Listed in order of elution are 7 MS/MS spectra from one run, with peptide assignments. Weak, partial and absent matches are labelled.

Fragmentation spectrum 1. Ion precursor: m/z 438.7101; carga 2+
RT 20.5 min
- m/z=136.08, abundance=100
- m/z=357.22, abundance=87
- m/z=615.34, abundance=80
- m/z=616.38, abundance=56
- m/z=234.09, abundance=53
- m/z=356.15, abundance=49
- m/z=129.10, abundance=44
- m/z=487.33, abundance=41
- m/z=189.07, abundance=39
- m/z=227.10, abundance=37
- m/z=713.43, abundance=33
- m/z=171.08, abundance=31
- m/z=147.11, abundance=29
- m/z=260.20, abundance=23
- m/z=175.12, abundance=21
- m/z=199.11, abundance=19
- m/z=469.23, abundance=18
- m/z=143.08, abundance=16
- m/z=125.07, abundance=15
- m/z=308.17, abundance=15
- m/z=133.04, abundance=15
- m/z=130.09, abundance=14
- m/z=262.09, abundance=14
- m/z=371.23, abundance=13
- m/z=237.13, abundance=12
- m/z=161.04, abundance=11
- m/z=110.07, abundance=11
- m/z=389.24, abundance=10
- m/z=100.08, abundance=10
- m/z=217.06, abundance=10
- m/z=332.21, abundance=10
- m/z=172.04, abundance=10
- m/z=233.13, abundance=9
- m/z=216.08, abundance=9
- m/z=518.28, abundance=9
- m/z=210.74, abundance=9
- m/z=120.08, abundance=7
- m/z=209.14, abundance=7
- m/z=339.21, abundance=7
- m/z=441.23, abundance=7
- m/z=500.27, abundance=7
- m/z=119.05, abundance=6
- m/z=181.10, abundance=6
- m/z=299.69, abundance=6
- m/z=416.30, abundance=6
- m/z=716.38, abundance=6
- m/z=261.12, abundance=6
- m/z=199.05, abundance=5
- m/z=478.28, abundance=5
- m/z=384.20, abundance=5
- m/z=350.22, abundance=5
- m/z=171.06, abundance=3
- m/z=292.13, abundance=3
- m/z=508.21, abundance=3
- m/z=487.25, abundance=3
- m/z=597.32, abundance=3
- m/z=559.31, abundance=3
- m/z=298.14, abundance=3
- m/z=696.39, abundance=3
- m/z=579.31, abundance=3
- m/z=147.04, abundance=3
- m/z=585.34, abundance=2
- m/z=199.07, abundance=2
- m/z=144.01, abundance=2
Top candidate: unassigned

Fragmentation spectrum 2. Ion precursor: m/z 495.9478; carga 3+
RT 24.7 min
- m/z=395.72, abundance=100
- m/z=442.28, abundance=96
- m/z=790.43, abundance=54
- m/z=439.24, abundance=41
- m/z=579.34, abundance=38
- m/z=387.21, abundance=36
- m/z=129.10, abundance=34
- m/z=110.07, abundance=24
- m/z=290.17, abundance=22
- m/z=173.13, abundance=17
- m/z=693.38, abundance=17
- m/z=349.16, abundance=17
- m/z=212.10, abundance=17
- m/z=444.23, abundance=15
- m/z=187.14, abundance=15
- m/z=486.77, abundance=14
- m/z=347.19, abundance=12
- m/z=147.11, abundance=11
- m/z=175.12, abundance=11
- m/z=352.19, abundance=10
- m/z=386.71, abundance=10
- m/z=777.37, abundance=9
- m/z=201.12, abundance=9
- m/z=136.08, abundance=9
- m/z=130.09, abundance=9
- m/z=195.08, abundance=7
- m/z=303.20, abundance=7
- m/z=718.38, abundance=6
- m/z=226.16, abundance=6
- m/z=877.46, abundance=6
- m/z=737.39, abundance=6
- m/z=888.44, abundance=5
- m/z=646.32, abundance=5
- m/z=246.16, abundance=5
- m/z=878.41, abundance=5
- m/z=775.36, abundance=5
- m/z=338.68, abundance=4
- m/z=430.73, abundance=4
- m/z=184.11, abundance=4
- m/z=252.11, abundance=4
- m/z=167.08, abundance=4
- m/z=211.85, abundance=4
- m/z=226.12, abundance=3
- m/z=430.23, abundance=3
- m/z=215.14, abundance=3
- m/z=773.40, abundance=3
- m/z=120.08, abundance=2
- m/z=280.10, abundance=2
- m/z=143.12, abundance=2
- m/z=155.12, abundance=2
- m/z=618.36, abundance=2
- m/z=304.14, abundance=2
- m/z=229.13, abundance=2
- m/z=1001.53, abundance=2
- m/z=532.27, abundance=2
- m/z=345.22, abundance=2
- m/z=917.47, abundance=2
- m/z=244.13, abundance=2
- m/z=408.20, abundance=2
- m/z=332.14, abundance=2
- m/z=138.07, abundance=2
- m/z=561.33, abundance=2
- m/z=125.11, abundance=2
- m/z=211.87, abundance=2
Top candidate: unidentified

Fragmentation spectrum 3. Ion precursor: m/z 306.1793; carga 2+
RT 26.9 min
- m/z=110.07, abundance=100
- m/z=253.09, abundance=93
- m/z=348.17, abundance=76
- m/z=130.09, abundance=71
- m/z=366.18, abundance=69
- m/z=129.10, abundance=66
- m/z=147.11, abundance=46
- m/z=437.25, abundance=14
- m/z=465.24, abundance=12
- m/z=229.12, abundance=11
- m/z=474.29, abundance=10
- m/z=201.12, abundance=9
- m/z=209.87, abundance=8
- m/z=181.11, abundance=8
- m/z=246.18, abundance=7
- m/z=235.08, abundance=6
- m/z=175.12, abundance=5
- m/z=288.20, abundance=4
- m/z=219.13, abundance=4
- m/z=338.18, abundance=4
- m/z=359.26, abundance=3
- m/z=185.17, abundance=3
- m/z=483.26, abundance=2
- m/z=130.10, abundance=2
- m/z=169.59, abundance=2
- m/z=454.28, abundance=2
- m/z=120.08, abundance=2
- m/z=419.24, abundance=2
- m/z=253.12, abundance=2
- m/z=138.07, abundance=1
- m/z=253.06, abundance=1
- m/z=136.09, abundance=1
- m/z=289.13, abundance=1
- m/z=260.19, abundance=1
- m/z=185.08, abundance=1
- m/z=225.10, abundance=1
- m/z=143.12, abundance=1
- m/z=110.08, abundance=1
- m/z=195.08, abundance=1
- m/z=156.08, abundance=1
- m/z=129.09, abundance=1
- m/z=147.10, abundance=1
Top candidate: unknown

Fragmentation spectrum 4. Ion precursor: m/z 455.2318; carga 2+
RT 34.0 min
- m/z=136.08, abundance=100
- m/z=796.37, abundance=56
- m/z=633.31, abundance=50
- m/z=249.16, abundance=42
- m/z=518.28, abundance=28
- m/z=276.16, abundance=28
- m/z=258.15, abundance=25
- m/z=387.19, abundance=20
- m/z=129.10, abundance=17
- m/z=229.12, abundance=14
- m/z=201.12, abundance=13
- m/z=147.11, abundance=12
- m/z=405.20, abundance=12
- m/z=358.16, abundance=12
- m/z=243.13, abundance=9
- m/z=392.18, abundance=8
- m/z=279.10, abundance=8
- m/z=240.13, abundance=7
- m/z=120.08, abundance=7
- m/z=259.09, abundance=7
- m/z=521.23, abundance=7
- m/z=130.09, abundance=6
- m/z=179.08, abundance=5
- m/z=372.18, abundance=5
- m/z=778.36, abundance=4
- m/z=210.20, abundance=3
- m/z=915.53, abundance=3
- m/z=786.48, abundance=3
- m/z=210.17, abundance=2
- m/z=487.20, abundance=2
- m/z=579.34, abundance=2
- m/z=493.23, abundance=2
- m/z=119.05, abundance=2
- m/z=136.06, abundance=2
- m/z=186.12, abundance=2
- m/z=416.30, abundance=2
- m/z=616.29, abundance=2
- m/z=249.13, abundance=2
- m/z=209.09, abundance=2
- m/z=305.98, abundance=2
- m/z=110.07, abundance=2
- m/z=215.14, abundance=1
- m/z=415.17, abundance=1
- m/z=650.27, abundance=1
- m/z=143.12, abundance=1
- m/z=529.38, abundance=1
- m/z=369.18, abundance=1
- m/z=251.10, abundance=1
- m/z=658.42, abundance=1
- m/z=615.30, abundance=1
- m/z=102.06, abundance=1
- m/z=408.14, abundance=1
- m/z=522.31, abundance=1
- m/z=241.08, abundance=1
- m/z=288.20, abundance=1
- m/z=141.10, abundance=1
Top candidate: IYDLEEK
Posterior probability: 95%
Matched peaks:
y1+: 147.11
y2+: 276.16
y3+: 405.20
y4+: 518.28
y5+: 633.31
y6+: 796.37
b3+: 392.18
y1-H2O+: 129.10
y1-NH3+: 130.09
y2-H2O+: 258.15
y3-H2O+: 387.19
y5-H2O+: 615.30
y6-H2O+: 778.36
a2+: 249.16
internal DL-CO: 201.12
internal LE-CO: 215.14
internal DL: 229.12
internal EE-H2O: 241.08
internal LE: 243.13
internal YD-CO: 251.10
internal EE: 259.09
internal YD: 279.10
internal DLE: 358.16
internal LEE: 372.18
internal DLEE: 487.20
internal YDLE: 521.23
Imm-E: 102.06
Imm-Y: 136.08

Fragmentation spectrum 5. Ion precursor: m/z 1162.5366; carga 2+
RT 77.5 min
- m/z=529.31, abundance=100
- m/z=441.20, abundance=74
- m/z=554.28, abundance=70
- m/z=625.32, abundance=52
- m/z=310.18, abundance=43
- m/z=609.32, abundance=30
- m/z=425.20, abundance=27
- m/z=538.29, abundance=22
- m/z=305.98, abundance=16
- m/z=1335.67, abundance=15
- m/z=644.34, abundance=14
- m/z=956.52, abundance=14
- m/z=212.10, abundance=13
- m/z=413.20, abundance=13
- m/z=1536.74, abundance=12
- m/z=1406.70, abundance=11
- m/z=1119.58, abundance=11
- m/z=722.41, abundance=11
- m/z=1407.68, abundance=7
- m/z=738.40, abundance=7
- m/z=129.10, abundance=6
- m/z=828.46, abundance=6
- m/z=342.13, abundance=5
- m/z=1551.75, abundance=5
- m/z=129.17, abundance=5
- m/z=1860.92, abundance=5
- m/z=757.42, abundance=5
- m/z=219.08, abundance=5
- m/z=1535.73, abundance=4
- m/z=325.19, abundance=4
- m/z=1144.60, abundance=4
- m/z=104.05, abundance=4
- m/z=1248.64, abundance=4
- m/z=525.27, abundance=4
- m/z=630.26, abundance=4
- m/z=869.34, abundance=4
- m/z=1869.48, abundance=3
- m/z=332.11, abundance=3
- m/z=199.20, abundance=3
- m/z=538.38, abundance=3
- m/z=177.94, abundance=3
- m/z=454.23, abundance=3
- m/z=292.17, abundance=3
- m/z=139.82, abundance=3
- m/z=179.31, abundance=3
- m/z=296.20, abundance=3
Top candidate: unidentified

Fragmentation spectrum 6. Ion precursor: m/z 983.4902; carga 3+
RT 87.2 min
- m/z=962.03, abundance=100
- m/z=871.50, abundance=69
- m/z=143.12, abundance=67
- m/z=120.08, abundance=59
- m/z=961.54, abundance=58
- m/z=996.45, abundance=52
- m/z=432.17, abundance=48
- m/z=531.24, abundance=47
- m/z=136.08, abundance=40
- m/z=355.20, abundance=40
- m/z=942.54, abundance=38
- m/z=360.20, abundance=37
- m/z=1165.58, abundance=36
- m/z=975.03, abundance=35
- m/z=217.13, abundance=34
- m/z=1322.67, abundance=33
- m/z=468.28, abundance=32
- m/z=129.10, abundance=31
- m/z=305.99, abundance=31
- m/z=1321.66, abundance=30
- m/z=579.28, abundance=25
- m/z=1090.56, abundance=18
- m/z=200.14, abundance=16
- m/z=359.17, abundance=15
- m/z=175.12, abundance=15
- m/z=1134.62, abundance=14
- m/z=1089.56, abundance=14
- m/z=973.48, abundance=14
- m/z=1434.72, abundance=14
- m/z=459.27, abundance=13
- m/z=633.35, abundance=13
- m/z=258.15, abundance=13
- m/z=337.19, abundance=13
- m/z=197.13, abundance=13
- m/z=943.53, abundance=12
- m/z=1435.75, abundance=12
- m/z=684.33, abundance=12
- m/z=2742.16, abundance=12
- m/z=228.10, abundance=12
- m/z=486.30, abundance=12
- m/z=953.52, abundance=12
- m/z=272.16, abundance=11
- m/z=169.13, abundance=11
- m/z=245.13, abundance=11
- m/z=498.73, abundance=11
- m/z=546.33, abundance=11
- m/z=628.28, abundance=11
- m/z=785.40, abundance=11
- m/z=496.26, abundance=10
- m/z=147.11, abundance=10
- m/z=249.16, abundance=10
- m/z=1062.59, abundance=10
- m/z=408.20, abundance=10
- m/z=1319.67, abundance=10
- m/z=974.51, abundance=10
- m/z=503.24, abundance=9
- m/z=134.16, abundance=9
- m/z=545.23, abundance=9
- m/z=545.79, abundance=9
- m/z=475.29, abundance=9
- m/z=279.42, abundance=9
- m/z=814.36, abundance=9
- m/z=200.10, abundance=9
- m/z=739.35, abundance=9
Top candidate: not identified

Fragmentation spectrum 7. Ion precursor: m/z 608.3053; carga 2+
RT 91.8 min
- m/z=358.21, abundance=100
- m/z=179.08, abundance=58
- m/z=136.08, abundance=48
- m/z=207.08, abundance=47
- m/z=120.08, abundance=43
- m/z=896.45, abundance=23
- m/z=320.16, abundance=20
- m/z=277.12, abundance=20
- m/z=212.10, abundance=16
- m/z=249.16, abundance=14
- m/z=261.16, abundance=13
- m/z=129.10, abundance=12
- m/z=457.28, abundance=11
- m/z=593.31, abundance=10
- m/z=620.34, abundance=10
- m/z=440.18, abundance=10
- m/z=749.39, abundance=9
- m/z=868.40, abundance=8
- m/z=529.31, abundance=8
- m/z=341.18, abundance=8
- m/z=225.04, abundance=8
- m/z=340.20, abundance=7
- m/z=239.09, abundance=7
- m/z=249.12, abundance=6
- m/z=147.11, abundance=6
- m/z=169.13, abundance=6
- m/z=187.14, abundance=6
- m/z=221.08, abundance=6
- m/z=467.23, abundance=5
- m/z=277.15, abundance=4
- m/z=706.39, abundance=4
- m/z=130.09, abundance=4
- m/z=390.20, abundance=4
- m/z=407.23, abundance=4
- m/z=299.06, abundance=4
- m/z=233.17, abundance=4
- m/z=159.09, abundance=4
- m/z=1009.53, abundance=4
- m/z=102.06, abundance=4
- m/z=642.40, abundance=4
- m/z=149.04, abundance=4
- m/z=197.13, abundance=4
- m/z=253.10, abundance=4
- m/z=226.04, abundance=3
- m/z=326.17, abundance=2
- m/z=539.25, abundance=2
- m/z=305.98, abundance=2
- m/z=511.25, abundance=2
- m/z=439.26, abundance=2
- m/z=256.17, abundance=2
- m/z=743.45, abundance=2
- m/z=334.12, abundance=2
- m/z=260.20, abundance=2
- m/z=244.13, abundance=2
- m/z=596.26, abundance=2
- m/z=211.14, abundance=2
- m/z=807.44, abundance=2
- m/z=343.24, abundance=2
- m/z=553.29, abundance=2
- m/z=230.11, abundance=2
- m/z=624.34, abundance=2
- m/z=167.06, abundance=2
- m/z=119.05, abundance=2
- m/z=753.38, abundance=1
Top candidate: no confident match
Some peaks fit a peptide that may have been co-isolated: LPVENAEDFTIWM(+15.99)LK, 3+, precursor 607.97. Ions: y1+ 147.11, b2+ 211.14, y2+ 260.20, y3+ 407.23, b4+ 439.26, y4+ 593.31, b6+ 624.34, y5+ 706.39, b7+ 753.38, y6+ 807.44, b8+ 868.40

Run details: The origin of the sample is Clostridioides difficile 630. Recorded for this sample: strain: 630; material: spores; extract: total spore proteins, urea 8 M. Digestion: trypsin. Acquisition details: instrument Q Exactive HF, fragmentation HCD.